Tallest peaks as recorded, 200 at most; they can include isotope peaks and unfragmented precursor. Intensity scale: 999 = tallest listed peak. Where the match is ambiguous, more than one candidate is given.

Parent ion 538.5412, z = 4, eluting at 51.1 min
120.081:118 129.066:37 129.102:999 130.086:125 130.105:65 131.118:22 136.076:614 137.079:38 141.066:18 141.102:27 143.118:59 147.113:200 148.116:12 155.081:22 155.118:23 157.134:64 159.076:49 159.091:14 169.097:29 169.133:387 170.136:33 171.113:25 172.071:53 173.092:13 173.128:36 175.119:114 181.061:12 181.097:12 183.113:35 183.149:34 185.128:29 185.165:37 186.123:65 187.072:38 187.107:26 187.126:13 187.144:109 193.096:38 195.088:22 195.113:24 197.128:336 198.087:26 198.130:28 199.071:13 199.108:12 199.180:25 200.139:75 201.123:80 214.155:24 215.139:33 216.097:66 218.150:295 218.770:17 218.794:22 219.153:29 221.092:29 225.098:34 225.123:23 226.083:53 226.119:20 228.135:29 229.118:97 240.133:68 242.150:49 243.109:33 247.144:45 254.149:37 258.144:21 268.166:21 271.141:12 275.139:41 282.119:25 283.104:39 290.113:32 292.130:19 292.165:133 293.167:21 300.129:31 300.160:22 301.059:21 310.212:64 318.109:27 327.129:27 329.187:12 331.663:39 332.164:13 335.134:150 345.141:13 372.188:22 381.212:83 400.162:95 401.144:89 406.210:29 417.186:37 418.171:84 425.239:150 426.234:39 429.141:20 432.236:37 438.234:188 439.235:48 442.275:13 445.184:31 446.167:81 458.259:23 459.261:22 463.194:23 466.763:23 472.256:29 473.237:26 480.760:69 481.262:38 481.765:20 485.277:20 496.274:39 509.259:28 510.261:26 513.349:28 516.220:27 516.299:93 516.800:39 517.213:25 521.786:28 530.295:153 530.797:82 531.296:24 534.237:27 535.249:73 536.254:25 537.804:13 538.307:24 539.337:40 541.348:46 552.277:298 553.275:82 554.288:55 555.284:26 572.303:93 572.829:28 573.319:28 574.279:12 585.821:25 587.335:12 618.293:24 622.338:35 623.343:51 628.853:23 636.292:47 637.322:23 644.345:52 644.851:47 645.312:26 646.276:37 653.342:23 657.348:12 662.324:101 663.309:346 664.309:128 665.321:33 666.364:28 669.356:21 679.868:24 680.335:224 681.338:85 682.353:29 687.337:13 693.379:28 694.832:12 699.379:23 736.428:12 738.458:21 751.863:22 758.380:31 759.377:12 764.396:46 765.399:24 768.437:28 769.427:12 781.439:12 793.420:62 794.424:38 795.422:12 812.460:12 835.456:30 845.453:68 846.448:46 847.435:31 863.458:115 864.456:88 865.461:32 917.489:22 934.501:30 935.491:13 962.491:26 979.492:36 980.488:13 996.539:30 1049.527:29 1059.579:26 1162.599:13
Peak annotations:
- 147.11: y1+ +K
- 218.15: y2+ +A
- 381.21: y3+ +Y
- 438.23: y4+ +G
- 552.28: y5+ +N
- 680.34: y6+ +Q
- 793.42: y7+ +L
- 979.49: y9+ +DA
- 292.17: b2+ +YK
- 406.21: b3+ +N
- 636.29: b5+ +TE
- 764.40: b6+ +K
- 863.46: b7+ +V
- 432.24: b7++
- 480.76: b8++ +P
- 1059.58: b9+ +V
- 530.30: b9++
- 644.35: b11++ +ID
- 679.87: b12++ +A
- 129.10: y1-H2O+
- 130.09: y1-NH3+
- 200.14: y2-H2O+
- 201.12: y2-NH3+
- 535.25: y5-NH3+
- 663.31: y6-NH3+
- 847.44: y8-NH3+
- 275.14: b2-NH3+
- 618.29: b5-H2O+
- 845.45: b7-H2O+
- 521.79: b9-NH3++
- 292.13: internal GYA
- 300.13: internal QNG
- 310.21: internal PVI
- 327.13: internal NTE-H2O
- 335.13: internal NGY
- 345.14: internal NTE
- 425.24: internal PVID
- 458.26: internal TEKV
- 463.19: internal QNGY
- 473.24: internal KNTE
- 496.27: internal PVIDA
- 136.08: immonium Y
- 130.11: y1-H2O+ M+1
- 137.08: immonium Y M+1
- 148.12: y1+ M+1
- 219.15: y2+ M+1
- 293.17: b2+ M+1
- 439.24: y4+ M+1
- 481.26: b8++ M+1
- 481.77: b8++ M+2
- 530.80: b9++ M+1
- 531.30: b9++ M+2
- 536.25: y5-NH3+ M+1
- 553.28: y5+ M+1
- 644.85: b11++ M+1
- 664.31: y6-NH3+ M+1
- 681.34: y6+ M+1
- 765.40: b6+ M+1
- 794.42: y7+ M+1
- 795.42: y7+ M+2
- 846.45: b7-H2O+ M+1
- 864.46: b7+ M+1
- 865.46: b7+ M+2
- 980.49: y9+ M+1
Putative peptide: YKNTEKVPVIDALQNGYAK (99%)
Chemical formula: C97H155N25O30
Calculated monoisotopic mass: 2150.1372 Da
Precursor error: -0.7 ppm
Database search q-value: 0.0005
Measured neutral mass: 2150.136 Da
Order taken from the database: Y1-K2, T4-E5

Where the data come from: The peptides result from digestion with trypsin. Instrument used: Q Exactive. Fragmentation used: HCD.